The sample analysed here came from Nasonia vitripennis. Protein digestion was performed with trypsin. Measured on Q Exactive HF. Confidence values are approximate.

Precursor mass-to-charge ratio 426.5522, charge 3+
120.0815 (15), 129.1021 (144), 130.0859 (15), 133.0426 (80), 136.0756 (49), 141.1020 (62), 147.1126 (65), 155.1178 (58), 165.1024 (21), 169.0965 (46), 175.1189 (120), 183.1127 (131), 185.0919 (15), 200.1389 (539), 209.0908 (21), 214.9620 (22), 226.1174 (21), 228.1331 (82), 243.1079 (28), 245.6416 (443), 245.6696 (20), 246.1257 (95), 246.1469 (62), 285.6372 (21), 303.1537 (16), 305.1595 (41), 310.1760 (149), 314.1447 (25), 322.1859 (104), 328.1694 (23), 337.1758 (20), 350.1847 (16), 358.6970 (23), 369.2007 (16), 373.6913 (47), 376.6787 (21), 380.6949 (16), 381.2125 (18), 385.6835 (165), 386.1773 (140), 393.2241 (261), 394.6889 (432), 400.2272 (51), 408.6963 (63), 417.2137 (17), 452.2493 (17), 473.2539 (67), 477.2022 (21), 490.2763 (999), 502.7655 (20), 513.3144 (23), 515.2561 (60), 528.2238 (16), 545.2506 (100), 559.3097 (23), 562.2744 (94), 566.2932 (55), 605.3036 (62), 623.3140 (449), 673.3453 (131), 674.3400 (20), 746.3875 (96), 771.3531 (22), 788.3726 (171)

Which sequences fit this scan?
1. C[+57.0215]LRDKDPAFR [99%]

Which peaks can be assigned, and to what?
175.1189 y1 | 322.1859 y2 | 393.2241 y3 | 490.2763 y4 | 245.6416 y4^2 | 605.3036 y5 | 303.1537 y5^2 | 502.7655 y8^2 | 559.3097 y9^2 | 545.2506 b4 | 673.3453 b5 | 337.1758 b5^2 | 788.3726 b6 | 394.6889 b6^2 | 305.1595 y2-17 | 473.2539 y4-17 | 528.2238 b4-17 | 328.1694 b5-18^2 | 771.3531 b6-17 | 385.6835 b6-18^2 | 386.1773 b6-17^2 | 133.0426 a1 | 246.1257 a2 | 141.1020 PA-28 internal | 169.0965 PA internal | 400.2272 RDK internal | 513.3144 LRDK internal | 515.2561 RDKD internal | 120.0815 immonium F
Another precursor seems to contribute: NLGNAAYK, 2+, precursor 425.72. Ions: 147.1126 y1 | 228.1331 b2 | 310.1760 y2 | 381.2125 y3 | 452.2493 y4 | 566.2932 y5 | 623.3140 y6